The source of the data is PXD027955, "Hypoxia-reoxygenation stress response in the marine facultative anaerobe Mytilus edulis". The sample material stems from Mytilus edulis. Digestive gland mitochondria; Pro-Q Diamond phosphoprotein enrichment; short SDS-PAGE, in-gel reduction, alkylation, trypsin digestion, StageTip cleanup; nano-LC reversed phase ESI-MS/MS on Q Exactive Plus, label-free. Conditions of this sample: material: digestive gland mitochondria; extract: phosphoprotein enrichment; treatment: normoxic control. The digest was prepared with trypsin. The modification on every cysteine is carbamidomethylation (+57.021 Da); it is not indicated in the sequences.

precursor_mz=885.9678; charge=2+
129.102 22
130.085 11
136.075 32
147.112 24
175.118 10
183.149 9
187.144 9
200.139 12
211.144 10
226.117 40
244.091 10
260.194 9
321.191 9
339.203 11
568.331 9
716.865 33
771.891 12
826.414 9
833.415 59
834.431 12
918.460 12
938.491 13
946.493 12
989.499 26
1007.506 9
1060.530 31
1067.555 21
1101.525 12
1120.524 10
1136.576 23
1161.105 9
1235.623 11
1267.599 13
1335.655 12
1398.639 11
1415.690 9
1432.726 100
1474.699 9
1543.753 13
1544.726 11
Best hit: IPQPFQNIGCQDLLK [0.99]
Calculated monoisotopic mass: 1769.9134 Da | Precursor mass error: +4.3 ppm | Source protein: SH3BP2 (MEDL_64307, A0A8S3V4Z8) | Residues: 8-22 | Organism: Mytilus edulis | Residues whose order the peaks leave open: I1-P2, F5-Q6, G9-D12
Ions assigned: y1-H2O at 129.102 | y1-NH3 at 130.085 | y1 at 147.112 | a2 at 183.149 | b2 at 211.144 | int(PQ) at 226.117 | int(QD) at 244.091 | y2 at 260.194 | b3-H2O at 321.191 | b3 at 339.203 | y12²⁺ at 716.865 | y13-H2O²⁺ at 771.891 | y7 at 833.415 | b8 at 938.491 | y8 at 946.493 | y9 at 1060.530 | y11 at 1335.655 | b12 at 1398.639 | y12-NH3 at 1415.690 | y12 at 1432.726 | y13-NH3 at 1543.753